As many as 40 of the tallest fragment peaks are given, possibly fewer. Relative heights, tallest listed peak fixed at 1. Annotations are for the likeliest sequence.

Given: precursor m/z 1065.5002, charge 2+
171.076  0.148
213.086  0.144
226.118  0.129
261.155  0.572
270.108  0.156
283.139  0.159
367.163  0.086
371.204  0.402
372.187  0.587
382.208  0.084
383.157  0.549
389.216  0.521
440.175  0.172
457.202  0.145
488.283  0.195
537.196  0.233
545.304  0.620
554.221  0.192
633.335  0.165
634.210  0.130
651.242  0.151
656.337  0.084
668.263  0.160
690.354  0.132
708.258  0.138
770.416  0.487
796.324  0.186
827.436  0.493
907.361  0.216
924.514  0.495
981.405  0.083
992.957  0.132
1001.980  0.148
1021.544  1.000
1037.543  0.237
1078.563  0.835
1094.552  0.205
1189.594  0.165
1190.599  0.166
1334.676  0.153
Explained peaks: 261.155 = y3+, 389.216 = y4+, 488.283 = y5+, 545.304 = y6+, 770.416 = y8+, 827.436 = y9+, 1021.544 = y11+, 1078.563 = y12+, 1334.676 = y15+, 226.118 = b3+, 283.139 = b4+, 796.324 = b9+, 371.204 = y4-H2O+, 372.187 = y4-NH3+, 656.337 = y7-NH3+, 1189.594 = y13-NH3+, 992.957 = y22-NH3++, 907.361 = b11-NH3+, 171.076 = int. GP(+15.99), 382.208 = int. PQGV, 383.157 = int. PGP(+15.99)D, 440.175 = int. PGP(+15.99)DG, 554.221 = int. PGP(+15.99)DGN, 1190.599 = y13-NH3+ 13C
Putative peptide: GAPGP(+15.99)DGNNGAQGPPGPQGVQGGK (prob. 25%); or GAP(+15.99)GPDGNNGAQGPPGPQGVQGGK (prob. 10%)
Too few site-determining ions to place the modification firmly.
Precursor neutral mass: 2128.986 Da

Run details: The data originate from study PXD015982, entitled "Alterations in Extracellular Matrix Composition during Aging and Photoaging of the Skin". Sample: Homo sapiens. The peptides come from proteins digested with trypsin. The mass spectrometer was LTQ Orbitrap Velos.